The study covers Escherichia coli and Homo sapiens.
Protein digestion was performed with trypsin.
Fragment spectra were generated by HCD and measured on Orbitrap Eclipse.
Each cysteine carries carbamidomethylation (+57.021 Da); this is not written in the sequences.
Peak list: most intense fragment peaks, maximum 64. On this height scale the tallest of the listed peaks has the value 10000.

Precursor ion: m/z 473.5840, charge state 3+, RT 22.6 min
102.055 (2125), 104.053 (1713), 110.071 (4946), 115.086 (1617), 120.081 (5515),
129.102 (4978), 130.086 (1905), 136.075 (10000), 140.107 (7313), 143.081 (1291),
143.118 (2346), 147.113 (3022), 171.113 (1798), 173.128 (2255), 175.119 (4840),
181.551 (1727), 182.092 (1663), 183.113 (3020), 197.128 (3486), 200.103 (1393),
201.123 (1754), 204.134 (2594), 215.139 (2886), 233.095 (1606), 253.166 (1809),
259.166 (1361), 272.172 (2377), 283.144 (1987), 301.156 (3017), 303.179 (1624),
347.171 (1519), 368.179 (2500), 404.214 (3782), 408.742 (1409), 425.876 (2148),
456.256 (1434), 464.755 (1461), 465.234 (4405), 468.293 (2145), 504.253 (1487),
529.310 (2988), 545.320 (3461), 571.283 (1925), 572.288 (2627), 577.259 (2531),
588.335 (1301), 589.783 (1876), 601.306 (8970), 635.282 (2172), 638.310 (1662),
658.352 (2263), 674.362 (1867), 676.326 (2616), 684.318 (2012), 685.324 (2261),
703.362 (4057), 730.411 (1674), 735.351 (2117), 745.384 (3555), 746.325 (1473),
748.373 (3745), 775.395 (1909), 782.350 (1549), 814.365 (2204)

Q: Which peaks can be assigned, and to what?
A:
imm. E 102.055
imm. F 120.081
y1-H2O 129.102
y1-NH3 130.086
y1 147.113
b2-NH3 253.166
y4 529.310
b4 545.320
y5 658.352
b5 674.362
y6 745.384

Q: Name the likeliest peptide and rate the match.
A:
1. IRFQESEERPK | 99%
Probable co-eluting peptide: QAFPNTNR/2 at m/z 474.24, with y1 175.119, b2 200.103, b3 347.171, y4 504.253, y5 601.306, y6 748.373